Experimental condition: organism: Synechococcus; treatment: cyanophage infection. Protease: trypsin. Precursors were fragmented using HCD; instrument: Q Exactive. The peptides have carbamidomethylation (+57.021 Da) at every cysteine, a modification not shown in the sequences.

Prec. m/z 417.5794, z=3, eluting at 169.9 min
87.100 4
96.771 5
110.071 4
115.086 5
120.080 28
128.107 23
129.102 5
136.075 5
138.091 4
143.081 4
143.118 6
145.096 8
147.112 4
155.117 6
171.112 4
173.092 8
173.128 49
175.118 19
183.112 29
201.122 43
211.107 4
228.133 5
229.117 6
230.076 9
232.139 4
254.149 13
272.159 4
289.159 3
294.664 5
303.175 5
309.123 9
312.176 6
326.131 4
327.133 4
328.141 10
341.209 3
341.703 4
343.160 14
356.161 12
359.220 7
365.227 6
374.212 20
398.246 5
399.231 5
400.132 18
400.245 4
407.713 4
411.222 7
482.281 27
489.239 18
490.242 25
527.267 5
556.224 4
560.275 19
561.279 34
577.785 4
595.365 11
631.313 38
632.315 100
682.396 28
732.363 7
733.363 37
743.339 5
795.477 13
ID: LNDLLSLGLHR [confident, 99%]
Mods: none; Calculated monoisotopic mass: 1249.7143 Da; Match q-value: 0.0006
Ions assigned: imm. H = 110.071, y(1) = 175.118, b(2)-NH3 = 211.107, b(2) = 228.133, y(2) = 312.176, b(3)-NH3 = 326.131, y(6)(2+) = 341.703, b(3) = 343.160, y(7)(2+) = 398.246, y(4) = 482.281, y(5) = 595.365, y(6) = 682.396, y(7) = 795.477